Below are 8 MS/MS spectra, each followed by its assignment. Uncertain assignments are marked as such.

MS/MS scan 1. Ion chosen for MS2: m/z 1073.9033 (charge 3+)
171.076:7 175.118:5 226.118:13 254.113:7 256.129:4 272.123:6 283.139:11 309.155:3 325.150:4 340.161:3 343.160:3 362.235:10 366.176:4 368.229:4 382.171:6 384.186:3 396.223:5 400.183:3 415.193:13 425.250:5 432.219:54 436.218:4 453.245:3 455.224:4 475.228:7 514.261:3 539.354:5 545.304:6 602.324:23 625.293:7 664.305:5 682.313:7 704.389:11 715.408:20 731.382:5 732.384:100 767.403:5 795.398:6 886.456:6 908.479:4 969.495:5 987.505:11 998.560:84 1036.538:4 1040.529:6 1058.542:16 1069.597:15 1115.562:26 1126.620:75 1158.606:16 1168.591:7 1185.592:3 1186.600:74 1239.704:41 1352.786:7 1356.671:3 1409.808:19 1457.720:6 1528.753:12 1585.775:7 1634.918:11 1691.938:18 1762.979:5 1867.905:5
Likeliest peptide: (tmtpro)-GPSGEPGTAGAP(ox)GTAGPQGLLGAP(ox)GILGLP(ox)GSR (0.75) or something else (0.25)
Observed mass: 3218.688 Da
Annotation:
171.076 7 internal P(ox)G
175.118 5 y1
226.118 13 internal PQ
254.113 7 internal P(ox)GT-18
256.129 4 internal PGT
272.123 6 internal P(ox)GT
283.139 11 internal GPQ
309.155 3 ?
325.150 4 ?
340.161 3 internal GPQG
343.160 3 internal AP(ox)GT
362.235 10 b1
366.176 4 ?
368.229 4 ?
382.171 6 ?
384.186 3 internal PGTAG
396.223 5 internal PQGL
400.183 3 internal P(ox)GTAG
415.193 13 y4-17
425.250 5 ?
432.219 54 y4
436.218 4 ?
453.245 3 ?
455.224 4 internal PGTAGA
475.228 7 ?
514.261 3 ?
539.354 5 ?
545.304 6 y5
602.324 23 y6
625.293 7 ?
664.305 5 ?
682.313 7 ?
704.389 11 a5
715.408 20 y7
731.382 5 ?
732.384 100 b5
767.403 5 ?
795.398 6 ?
886.456 6 b7
908.479 4 ?
969.495 5 b8-18
987.505 11 b8
998.560 84 y10
1036.538 4 ?
1040.529 6 b9-18
1058.542 16 b9
1069.597 15 y11
1115.562 26 b10
1126.620 75 y12
1158.606 16 y26-18^2
1168.591 7 b11-18
1185.592 3 ?
1186.600 74 b11
1239.704 41 y13
1352.786 7 y14
1356.671 3 b13
1409.808 19 y15
1457.720 6 b14
1528.753 12 b15
1585.775 7 b16
1634.918 11 y17
1691.938 18 y18
1762.979 5 y19
1867.905 5 b19

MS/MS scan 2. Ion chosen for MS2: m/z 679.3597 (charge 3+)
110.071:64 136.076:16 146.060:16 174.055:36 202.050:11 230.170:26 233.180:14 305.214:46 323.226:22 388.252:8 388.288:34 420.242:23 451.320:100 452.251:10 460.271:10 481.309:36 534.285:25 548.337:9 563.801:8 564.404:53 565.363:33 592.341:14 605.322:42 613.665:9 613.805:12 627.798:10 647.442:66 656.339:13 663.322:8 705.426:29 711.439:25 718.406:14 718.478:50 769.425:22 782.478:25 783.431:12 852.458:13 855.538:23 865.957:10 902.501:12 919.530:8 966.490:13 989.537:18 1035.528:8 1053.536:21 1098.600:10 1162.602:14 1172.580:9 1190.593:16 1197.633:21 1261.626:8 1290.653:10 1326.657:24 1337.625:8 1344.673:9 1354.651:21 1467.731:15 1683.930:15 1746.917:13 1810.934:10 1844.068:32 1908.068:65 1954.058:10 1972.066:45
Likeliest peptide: (tmtpro)-M(diox)FGLMNSHAM(ox)LK(tmtpro) (0.25) or (tmtpro)-MFGLM(diox)NSHAM(ox)LK(tmtpro) (0.10) or something else (0.65)
Positional isomers that this scan does not fully resolve.
Observed mass: 2035.057 Da
Annotation (first sequence):
110.071 64 Imm-H
136.076 16 ?
146.060 16 ?
174.055 36 ?
202.050 11 ?
230.170 26 ?
233.180 14 ?
305.214 46 tag ion
323.226 22 ?
388.252 8 ?
388.288 34 ?
420.242 23 ?
451.320 100 y1
452.251 10 ?
460.271 10 y5^2
481.309 36 ?
534.285 25 ?
548.337 9 ?
563.801 8 ?
564.404 53 y2
565.363 33 ?
592.341 14 ?
605.322 42 ?
613.665 9 ?
613.805 12 ?
627.798 10 b8^2
647.442 66 y3-64
656.339 13 ?
663.322 8 b9^2
705.426 29 ?
711.439 25 y3
718.406 14 ?
718.478 50 y4-64
769.425 22 ?
782.478 25 y4
783.431 12 ?
852.458 13 ?
855.538 23 y5-64
865.957 10 ?
902.501 12 y5-17
919.530 8 y5
966.490 13 ?
989.537 18 y6-17
1035.528 8 ?
1053.536 21 ?
1098.600 10 ?
1162.602 14 ?
1172.580 9 ?
1190.593 16 ?
1197.633 21 ?
1261.626 8 ?
1290.653 10 ?
1326.657 24 ?
1337.625 8 ?
1344.673 9 ?
1354.651 21 ?
1467.731 15 ?
1683.930 15 ?
1746.917 13 ?
1810.934 10 ?
1844.068 32 ?
1908.068 65 ?
1954.058 10 ?
1972.066 45 ?

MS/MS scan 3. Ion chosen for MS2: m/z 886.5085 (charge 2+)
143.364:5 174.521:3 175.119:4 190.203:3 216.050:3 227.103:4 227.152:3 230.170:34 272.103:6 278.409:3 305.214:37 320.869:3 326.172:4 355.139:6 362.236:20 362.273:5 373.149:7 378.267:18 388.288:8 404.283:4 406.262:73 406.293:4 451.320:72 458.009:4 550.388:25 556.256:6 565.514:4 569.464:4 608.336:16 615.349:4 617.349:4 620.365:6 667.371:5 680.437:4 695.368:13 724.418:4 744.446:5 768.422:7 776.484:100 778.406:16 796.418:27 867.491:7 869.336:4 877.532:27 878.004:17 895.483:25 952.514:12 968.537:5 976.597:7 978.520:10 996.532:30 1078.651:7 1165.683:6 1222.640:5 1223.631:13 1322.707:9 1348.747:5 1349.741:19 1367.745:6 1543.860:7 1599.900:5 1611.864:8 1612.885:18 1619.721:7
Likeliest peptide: (tmtpro)-TW(ox)STVTPEVK(tmtpro) (0.90)
Theoretical neutral mass: 1771.0013 Da | Bonds covered: 8 of 9 | Source protein: Titin (Ttn, A2ASS6) | Observed mass: 1771.002 Da | Order taken from the database: P7-E8
Annotation:
143.364 5 ?
174.521 3 ?
175.119 4 ?
190.203 3 ?
216.050 3 ?
227.103 4 internal PE
227.152 3 ?
230.170 34 ?
272.103 6 ?
278.409 3 ?
305.214 37 tag ion
320.869 3 ?
326.172 4 internal PEV
355.139 6 ?
362.236 20 ?
362.273 5 ?
373.149 7 ?
378.267 18 a1
388.288 8 ?
404.283 4 ?
406.262 73 b1
406.293 4 ?
451.320 72 y1
458.009 4 ?
550.388 25 y2
556.256 6 ?
565.514 4 ?
569.464 4 ?
608.336 16 b2
615.349 4 ?
617.349 4 ?
620.365 6 ?
667.371 5 a3
680.437 4 ?
695.368 13 b3
724.418 4 ?
744.446 5 ?
768.422 7 a4
776.484 100 y4
778.406 16 b4-18
796.418 27 b4
867.491 7 a5
869.336 4 ?
877.532 27 y5
878.004 17 ?
895.483 25 b5
952.514 12 ?
968.537 5 a6
976.597 7 y6
978.520 10 b6-18
996.532 30 b6
1078.651 7 ?
1165.683 6 ?
1222.640 5 ?
1223.631 13 ?
1322.707 9 ?
1348.747 5 y9-18
1349.741 19 ?
1367.745 6 ?
1543.860 7 ?
1599.900 5 ?
1611.864 8 ?
1612.885 18 ?
1619.721 7 ?

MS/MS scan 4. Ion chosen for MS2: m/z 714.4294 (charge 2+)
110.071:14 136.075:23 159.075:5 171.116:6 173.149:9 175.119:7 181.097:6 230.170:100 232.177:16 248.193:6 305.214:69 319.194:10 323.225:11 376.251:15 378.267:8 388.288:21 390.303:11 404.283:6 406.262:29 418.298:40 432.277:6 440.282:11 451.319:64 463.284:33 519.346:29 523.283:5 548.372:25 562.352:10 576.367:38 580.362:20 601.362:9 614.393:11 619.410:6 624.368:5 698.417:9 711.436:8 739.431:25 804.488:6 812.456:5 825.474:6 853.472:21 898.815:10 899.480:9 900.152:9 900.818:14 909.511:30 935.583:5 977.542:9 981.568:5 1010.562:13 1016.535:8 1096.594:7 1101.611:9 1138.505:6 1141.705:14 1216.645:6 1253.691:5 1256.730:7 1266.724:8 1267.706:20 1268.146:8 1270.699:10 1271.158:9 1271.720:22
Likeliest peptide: (tmtpro)-LTPNGW(kyn)K(tmtpro) (0.90)
Theoretical neutral mass: 1426.8429 Da | Bonds covered: 5 of 6 | Source protein: 2,4-dienoyl-CoA reductase [(3E)-enoyl-CoA-producing], mitochondrial (Decr1, Q9CQ62) | Observed mass: 1426.844 Da | Order taken from the database: G5-W6
Annotation:
110.071 14 ?
136.075 23 ?
159.075 5 ?
171.116 6 ?
173.149 9 ?
175.119 7 ?
181.097 6 ?
230.170 100 ?
232.177 16 ?
248.193 6 ?
305.214 69 tag ion
319.194 10 ?
323.225 11 ?
376.251 15 ?
378.267 8 ?
388.288 21 ?
390.303 11 a1
404.283 6 ?
406.262 29 ?
418.298 40 b1
432.277 6 ?
440.282 11 ?
451.319 64 y1
463.284 33 ?
519.346 29 b2
523.283 5 ?
548.372 25 ?
562.352 10 ?
576.367 38 ?
580.362 20 ?
601.362 9 ?
614.393 11 ?
619.410 6 ?
624.368 5 y2-17
698.417 9 y3
711.436 8 ?
739.431 25 ?
804.488 6 ?
812.456 5 y4
825.474 6 ?
853.472 21 ?
898.815 10 ?
899.480 9 ?
900.152 9 ?
900.818 14 ?
909.511 30 y5
935.583 5 ?
977.542 9 b6
981.568 5 ?
1010.562 13 y6
1016.535 8 ?
1096.594 7 ?
1101.611 9 ?
1138.505 6 ?
1141.705 14 ?
1216.645 6 ?
1253.691 5 ?
1256.730 7 ?
1266.724 8 ?
1267.706 20 ?
1268.146 8 ?
1270.699 10 ?
1271.158 9 ?
1271.720 22 ?

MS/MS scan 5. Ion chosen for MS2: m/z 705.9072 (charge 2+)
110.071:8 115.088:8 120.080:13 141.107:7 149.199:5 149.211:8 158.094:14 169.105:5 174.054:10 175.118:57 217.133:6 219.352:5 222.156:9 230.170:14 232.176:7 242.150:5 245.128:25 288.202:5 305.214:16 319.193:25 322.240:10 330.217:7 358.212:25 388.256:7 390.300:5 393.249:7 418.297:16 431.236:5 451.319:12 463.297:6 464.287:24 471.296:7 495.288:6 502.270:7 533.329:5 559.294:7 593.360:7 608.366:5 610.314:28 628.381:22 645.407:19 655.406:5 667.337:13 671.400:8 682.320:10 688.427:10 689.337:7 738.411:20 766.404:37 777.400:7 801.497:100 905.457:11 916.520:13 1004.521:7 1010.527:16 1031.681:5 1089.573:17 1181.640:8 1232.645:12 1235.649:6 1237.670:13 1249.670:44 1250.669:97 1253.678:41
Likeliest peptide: (tmtpro)-W(kyn)DGVPFILR (0.90)
Theoretical neutral mass: 1409.7992 Da | Bonds covered: 7 of 8 | Observed mass: 1409.800 Da | Order taken from the database: P5-F6
Annotation:
110.071 8 ?
115.088 8 ?
120.080 13 Imm-F
141.107 7 ?
149.199 5 ?
149.211 8 ?
158.094 14 y1-17
169.105 5 ?
174.054 10 ?
175.118 57 y1
217.133 6 ?
219.352 5 ?
222.156 9 ?
230.170 14 ?
232.176 7 ?
242.150 5 ?
245.128 25 ?
288.202 5 y2
305.214 16 tag ion
319.193 25 ?
322.240 10 ?
330.217 7 ?
358.212 25 internal PFI
388.256 7 ?
390.300 5 ?
393.249 7 ?
418.297 16 ?
431.236 5 ?
451.319 12 ?
463.297 6 ?
464.287 24 ?
471.296 7 internal PFIL
495.288 6 b1
502.270 7 ?
533.329 5 ?
559.294 7 ?
593.360 7 ?
608.366 5 ?
610.314 28 b2
628.381 22 y5-17
645.407 19 y5
655.406 5 ?
667.337 13 b3
671.400 8 ?
682.320 10 ?
688.427 10 ?
689.337 7 ?
738.411 20 a4
766.404 37 b4
777.400 7 ?
801.497 100 y7
905.457 11 ?
916.520 13 y8
1004.521 7 ?
1010.527 16 b6
1031.681 5 ?
1089.573 17 ?
1181.640 8 ?
1232.645 12 ?
1235.649 6 ?
1237.670 13 ?
1249.670 44 ?
1250.669 97 ?
1253.678 41 ?

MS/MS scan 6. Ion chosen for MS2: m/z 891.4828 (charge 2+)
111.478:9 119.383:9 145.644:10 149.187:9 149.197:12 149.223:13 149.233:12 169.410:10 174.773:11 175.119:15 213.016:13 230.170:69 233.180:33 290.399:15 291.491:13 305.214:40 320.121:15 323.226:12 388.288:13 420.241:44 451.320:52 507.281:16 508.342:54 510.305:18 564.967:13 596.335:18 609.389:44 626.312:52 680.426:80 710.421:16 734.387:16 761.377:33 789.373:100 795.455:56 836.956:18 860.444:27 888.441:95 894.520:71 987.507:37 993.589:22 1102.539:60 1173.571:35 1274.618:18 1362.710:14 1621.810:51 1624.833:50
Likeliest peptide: (tmtpro)-LVYDSW(diox)SSGK(tmtpro) (0.35) or something else (0.65)
Observed mass: 1780.951 Da
Annotation:
111.478 9 ?
119.383 9 ?
145.644 10 ?
149.187 9 ?
149.197 12 ?
149.223 13 ?
149.233 12 ?
169.410 10 ?
174.773 11 ?
175.119 15 ?
213.016 13 ?
230.170 69 ?
233.180 33 ?
290.399 15 ?
291.491 13 ?
305.214 40 tag ion
320.121 15 ?
323.226 12 ?
388.288 13 ?
420.241 44 ?
451.320 52 y1
507.281 16 ?
508.342 54 y2
510.305 18 ?
564.967 13 ?
596.335 18 ?
609.389 44 ?
626.312 52 ?
680.426 80 b3
710.421 16 ?
734.387 16 ?
761.377 33 ?
789.373 100 ?
795.455 56 b4
836.956 18 ?
860.444 27 ?
888.441 95 ?
894.520 71 ?
987.507 37 y6
993.589 22 ?
1102.539 60 y7
1173.571 35 ?
1274.618 18 b8
1362.710 14 ?
1621.810 51 ?
1624.833 50 ?

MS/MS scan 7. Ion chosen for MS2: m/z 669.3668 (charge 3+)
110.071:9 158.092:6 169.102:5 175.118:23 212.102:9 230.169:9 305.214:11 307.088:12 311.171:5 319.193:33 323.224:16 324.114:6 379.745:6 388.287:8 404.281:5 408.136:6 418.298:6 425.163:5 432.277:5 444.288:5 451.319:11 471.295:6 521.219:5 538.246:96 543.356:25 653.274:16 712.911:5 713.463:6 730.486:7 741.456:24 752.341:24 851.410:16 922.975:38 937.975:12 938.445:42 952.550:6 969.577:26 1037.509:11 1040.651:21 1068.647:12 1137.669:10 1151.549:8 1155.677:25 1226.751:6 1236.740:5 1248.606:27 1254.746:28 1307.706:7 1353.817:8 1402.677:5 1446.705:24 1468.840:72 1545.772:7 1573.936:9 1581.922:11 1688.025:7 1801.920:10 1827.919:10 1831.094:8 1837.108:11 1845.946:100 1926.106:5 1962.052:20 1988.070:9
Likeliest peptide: [+304.2071]-RVPTPNVSVVDLTC[+45.9877]R (0.90)
Observed mass: 2005.079 Da
Annotation:
110.071 9 ?
158.092 6 y1-17
169.102 5 ?
175.118 23 y1
212.102 9 internal PN
230.169 9 ?
305.214 11 tag ion
307.088 12 y2-17
311.171 5 internal PNV
319.193 33 ?
323.224 16 ?
324.114 6 y2
379.745 6 b4^2
388.287 8 ?
404.281 5 ?
408.136 6 y3-17
418.298 6 ?
425.163 5 y3
432.277 5 ?
444.288 5 ?
451.319 11 ?
471.295 6 ?
521.219 5 y4-17
538.246 96 y4
543.356 25 b2-17
653.274 16 y5
712.911 5 ?
713.463 6 ?
730.486 7 ?
741.456 24 b4-17
752.341 24 y6
851.410 16 y7
922.975 38 ?
937.975 12 ?
938.445 42 y8
952.550 6 b6-17
969.577 26 b6
1037.509 11 y9
1040.651 21 a7
1068.647 12 b7
1137.669 10 b8-18
1151.549 8 y10
1155.677 25 b8
1226.751 6 a9
1236.740 5 b9-18
1248.606 27 y11
1254.746 28 b9
1307.706 7 ?
1353.817 8 b10
1402.677 5 ?
1446.705 24 y13
1468.840 72 b11
1545.772 7 y14
1573.936 9 ?
1581.922 11 b12
1688.025 7 ?
1801.920 10 ?
1827.919 10 ?
1831.094 8 ?
1837.108 11 ?
1845.946 100 ?
1926.106 5 ?
1962.052 20 ?
1988.070 9 ?

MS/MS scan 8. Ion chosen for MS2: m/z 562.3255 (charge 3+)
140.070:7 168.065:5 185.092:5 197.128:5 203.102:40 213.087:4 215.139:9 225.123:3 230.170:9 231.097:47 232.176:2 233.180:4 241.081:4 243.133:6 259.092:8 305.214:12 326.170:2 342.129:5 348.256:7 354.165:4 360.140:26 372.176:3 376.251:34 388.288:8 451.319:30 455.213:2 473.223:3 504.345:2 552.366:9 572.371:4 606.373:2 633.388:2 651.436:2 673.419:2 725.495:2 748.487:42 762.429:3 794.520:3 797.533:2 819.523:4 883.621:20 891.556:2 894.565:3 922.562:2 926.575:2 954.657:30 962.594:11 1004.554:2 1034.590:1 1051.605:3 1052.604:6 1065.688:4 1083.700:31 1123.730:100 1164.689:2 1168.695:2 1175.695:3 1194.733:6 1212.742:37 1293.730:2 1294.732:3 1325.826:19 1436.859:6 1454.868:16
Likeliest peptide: TEELEEAK(tmtpro)K(tmtpro) (0.99)
Theoretical neutral mass: 1683.9540 Da | Bonds covered: 7 of 8 | Observed mass: 1683.955 Da | Order taken from the database: T1-E2
Annotation:
140.070 7 ?
168.065 5 ?
185.092 5 ?
197.128 5 ?
203.102 40 a2
213.087 4 b2-18
215.139 9 internal EL-28
225.123 3 internal EL-18
230.170 9 ?
231.097 47 b2
232.176 2 ?
233.180 4 ?
241.081 4 internal EE-18
243.133 6 internal EL
259.092 8 internal EE
305.214 12 tag ion
326.170 2 ?
342.129 5 b3-18
348.256 7 ?
354.165 4 internal EEL-18
360.140 26 b3
372.176 3 internal EEL
376.251 34 ?
388.288 8 ?
451.319 30 y1
455.213 2 b4-18
473.223 3 b4
504.345 2 internal AK(tmtpro)
552.366 9 ?
572.371 4 ?
606.373 2 ?
633.388 2 internal EAK(tmtpro)
651.436 2 ?
673.419 2 ?
725.495 2 ?
748.487 42 ?
762.429 3 internal EEAK(tmtpro)
794.520 3 ?
797.533 2 ?
819.523 4 ?
883.621 20 y2
891.556 2 ?
894.565 3 ?
922.562 2 ?
926.575 2 ?
954.657 30 y3
962.594 11 ?
1004.554 2 ?
1034.590 1 ?
1051.605 3 ?
1052.604 6 ?
1065.688 4 y4-18
1083.700 31 y4
1123.730 100 ?
1164.689 2 ?
1168.695 2 ?
1175.695 3 ?
1194.733 6 y5-18
1212.742 37 y5
1293.730 2 ?
1294.732 3 ?
1325.826 19 y6
1436.859 6 y7-18
1454.868 16 y7

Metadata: The analysed material came from Mus musculus. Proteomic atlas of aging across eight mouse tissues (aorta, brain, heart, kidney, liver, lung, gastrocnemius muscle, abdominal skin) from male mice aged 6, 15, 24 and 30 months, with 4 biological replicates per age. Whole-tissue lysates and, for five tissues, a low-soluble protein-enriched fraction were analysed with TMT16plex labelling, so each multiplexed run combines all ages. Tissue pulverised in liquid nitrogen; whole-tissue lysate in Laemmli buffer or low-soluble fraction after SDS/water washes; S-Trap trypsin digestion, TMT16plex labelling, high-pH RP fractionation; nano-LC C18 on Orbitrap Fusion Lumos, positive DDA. Enzyme used for proteolysis: trypsin. Data were collected on Orbitrap Fusion Lumos.